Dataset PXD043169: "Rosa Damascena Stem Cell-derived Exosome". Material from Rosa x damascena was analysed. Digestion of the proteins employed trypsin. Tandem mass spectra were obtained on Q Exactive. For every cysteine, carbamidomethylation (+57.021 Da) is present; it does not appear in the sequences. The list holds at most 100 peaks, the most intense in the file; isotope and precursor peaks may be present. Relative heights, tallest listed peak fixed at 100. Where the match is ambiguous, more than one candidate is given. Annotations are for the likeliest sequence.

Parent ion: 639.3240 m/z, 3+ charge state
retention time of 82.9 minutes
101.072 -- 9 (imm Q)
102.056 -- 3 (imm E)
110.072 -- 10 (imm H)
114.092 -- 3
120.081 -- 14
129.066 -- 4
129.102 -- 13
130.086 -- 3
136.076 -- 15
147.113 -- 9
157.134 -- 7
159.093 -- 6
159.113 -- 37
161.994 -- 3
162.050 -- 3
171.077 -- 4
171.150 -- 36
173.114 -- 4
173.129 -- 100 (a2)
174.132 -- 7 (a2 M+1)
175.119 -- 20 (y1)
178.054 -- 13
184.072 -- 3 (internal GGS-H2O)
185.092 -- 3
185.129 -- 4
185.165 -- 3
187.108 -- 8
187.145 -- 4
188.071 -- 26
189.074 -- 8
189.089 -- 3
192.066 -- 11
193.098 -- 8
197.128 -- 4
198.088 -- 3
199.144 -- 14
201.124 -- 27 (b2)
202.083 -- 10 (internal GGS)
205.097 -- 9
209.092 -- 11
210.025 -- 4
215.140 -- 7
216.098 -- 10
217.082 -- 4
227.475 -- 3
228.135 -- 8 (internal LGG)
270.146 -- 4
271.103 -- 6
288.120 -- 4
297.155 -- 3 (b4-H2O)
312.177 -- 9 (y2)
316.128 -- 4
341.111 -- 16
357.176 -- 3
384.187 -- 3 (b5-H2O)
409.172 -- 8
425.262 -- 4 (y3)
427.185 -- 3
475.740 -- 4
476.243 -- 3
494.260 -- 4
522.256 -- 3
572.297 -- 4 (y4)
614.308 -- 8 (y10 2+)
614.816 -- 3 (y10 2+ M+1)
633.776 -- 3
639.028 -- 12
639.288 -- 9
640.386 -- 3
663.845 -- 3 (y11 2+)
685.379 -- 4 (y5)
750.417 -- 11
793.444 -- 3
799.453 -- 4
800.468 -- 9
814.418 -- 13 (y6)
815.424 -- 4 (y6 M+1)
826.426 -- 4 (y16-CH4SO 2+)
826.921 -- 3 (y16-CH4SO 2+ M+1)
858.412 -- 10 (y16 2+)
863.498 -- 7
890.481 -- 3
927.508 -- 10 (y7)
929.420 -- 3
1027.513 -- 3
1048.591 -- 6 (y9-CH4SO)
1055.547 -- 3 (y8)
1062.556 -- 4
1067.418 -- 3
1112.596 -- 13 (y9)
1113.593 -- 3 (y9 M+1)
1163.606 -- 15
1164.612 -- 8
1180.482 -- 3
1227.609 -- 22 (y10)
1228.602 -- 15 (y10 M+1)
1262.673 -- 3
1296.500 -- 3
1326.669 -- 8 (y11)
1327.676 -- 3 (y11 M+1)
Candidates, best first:
* SLGGSSTVDGQIELM[+15.9949]LHR: confident, 99%
Chemical formula: C79H134N24O29S; Precursor mass error: +1.7 ppm; Share of listed intensity explained: 42%; Cleavages seen: 12 of 17; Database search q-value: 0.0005; From protein: Putative alpha-mannosidase (RchiOBHm_Chr2g0176471, A0A2P6S6P1); Residues: 363-380; Measured neutral mass: 1914.950 Da; Order not fixed by the main ion series: S1-L2, G3-T7